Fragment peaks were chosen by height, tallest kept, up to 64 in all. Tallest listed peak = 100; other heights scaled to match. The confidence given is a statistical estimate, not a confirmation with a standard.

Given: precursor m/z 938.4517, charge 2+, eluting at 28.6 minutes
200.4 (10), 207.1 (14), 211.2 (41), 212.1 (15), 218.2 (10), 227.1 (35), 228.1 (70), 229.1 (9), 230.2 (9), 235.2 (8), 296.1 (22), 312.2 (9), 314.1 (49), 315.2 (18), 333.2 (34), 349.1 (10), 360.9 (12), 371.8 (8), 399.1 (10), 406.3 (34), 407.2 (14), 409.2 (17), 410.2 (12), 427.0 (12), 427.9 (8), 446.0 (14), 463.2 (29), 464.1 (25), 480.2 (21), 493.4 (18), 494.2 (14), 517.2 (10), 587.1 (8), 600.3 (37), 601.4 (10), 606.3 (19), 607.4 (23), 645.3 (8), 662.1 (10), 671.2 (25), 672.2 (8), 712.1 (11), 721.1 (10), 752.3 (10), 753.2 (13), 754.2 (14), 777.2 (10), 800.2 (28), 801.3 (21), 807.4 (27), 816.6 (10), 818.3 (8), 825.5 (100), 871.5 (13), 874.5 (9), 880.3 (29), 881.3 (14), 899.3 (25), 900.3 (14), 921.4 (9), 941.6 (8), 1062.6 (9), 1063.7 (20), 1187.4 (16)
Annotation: [(406.3, "y4"), (463.2, "y5"), (600.3, "y6"), (671.2, "y7"), (800.2, "y8"), (899.3, "y9"), (1062.6, "y10"), (228.1, "b2"), (211.2, "b2-NH3"), (1187.4, "b10-H2O"), (601.4, "y6 iso1"), (672.2, "y7 iso1"), (900.3, "y9 iso1")]
Proposed peptide: VQPESIC[+57.0215]YVEAHGTGTK
ID confidence: 0.99
Modified residues: carbamidomethylation on C7 | Molecular formula: C80H126N22O28S | Calculated mass: 1874.8833 Da | Mass error: +3.0 ppm | Explained intensity: 29% | Cleavages seen: 8 of 16 | Protein: Polyketide synthase PksJ (pksJ, P40806) | Protein positions: 2057-2073 | Taxon: Bacillus subtilis | Precursor neutral mass: 1874.889 Da

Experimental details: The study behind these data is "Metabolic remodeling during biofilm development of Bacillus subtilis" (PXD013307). This one is from Bacillus subtilis subsp. subtilis NCIB 3610 = ATCC 6051 = DSM 10. Recorded for this sample: strain: NCIB 3610; material: pellicle biofilm cells; time: 28 h. Proteolysis: trypsin. The method of fragmentation was HCD. The fragment scans are low resolution (about ±0.5 m/z).